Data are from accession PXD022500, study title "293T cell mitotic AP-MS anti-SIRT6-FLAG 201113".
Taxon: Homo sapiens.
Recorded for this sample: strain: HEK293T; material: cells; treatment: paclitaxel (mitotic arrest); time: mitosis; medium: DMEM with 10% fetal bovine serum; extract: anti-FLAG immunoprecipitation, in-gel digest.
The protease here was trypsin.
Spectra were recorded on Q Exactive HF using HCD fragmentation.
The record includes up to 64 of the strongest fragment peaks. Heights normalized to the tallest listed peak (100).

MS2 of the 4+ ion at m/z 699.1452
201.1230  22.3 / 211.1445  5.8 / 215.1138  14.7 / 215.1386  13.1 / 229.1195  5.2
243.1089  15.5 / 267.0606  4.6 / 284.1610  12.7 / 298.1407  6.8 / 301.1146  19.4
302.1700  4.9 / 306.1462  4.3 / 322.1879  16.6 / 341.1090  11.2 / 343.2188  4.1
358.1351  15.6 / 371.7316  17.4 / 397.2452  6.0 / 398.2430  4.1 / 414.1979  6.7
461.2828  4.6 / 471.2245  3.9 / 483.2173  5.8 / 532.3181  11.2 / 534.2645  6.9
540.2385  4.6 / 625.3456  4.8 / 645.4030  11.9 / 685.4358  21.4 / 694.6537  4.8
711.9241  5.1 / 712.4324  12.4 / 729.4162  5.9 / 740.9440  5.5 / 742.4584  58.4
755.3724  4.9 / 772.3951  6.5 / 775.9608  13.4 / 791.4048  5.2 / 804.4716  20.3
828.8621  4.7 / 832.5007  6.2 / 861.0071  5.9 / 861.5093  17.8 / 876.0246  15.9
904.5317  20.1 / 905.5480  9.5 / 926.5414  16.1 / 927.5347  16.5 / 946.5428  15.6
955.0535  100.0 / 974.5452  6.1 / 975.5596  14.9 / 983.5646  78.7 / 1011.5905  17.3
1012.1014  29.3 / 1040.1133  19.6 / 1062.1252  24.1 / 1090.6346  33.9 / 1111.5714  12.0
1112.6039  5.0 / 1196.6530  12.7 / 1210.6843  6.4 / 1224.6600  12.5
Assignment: NADLSITLGTSLQIRPSGNLPLATK(+57.02)R
Confidence in the match: 70%
Precursor neutral mass: 2792.552 Da
Ions assigned: 201.1230: int. LS, 211.1445: int. LP, 215.1386: int. IT, 229.1195: int. DL, 284.1610: int. SIT-H2O, 301.1146: b(3), 302.1700: int. SIT, 371.7316: y(6)^2+, 414.1979: b(4), 461.2828: y(3), 483.2173: b(5)-H2O, 532.3181: y(4), 645.4030: y(5), 694.6537: prec-H2O^4+, 742.4584: y(6), 804.4716: y(14)^2+, 861.0071: y(15)^2+, 904.5317: y(16)^2+, 946.5428: y(17)-NH3^2+, 955.0535: y(17)^2+, 974.5452: y(18)-H2O^2+, 983.5646: y(18)^2+, 1040.1133: y(19)^2+, 1090.6346: y(20)^2+, 1210.6843: y(11)